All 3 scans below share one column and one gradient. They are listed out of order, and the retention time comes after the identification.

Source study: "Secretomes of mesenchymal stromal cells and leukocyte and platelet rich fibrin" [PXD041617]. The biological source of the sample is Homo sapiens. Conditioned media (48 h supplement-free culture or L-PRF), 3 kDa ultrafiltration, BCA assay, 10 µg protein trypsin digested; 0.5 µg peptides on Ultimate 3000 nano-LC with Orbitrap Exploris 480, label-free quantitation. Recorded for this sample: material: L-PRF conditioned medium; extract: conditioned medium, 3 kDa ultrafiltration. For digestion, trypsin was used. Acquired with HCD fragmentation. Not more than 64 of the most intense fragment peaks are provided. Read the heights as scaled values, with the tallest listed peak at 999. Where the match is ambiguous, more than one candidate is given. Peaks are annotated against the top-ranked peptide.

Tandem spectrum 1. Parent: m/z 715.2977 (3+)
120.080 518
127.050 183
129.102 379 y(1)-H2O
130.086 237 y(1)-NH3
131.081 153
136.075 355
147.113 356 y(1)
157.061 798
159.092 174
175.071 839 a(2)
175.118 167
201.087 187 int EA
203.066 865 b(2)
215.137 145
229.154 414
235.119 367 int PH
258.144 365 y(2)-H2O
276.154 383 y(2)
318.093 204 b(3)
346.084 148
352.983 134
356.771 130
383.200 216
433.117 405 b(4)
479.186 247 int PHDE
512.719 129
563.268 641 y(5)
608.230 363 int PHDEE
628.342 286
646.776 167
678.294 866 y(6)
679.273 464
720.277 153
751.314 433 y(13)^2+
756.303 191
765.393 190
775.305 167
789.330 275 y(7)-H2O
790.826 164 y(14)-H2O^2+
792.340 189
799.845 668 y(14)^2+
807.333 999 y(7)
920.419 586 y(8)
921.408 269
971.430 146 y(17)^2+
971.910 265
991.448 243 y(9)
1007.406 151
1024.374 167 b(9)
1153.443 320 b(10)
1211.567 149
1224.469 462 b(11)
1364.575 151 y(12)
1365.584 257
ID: SDDDLPHDEEALEDSAEEK (99%)
RT: 57.8 min

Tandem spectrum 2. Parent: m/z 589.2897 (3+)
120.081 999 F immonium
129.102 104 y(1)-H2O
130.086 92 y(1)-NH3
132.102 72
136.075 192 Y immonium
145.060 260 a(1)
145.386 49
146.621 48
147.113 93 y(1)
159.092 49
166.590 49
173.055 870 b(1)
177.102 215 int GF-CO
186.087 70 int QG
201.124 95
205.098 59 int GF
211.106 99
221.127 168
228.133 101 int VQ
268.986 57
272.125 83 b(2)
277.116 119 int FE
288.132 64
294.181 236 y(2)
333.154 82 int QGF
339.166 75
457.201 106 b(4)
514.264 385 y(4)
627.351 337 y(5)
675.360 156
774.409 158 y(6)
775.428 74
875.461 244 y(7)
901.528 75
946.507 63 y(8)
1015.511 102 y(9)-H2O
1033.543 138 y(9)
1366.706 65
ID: [+43.0058]-EVQGFESATFLGYFK (90%)
RT: 160.3 min

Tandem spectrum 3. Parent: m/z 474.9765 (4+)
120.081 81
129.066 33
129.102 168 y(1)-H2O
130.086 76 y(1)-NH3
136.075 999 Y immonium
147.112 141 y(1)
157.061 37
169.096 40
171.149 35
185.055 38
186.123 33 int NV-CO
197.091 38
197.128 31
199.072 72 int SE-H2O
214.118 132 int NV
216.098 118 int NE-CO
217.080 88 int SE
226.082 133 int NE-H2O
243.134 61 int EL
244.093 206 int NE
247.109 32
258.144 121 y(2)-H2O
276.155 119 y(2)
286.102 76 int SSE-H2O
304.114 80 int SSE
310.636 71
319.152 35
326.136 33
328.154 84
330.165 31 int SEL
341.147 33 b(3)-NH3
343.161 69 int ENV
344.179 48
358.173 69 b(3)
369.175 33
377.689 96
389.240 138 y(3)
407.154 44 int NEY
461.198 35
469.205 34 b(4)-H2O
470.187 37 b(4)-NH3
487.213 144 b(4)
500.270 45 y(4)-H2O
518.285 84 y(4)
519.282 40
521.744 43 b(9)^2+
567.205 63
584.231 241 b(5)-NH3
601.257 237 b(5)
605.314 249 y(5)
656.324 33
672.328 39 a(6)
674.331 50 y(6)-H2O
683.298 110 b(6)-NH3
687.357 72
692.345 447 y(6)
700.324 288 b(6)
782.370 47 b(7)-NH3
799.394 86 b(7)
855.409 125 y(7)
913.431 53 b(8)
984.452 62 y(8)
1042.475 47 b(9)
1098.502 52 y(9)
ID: KDNENVVNEYSSELEK (99%)
RT: 51.4 min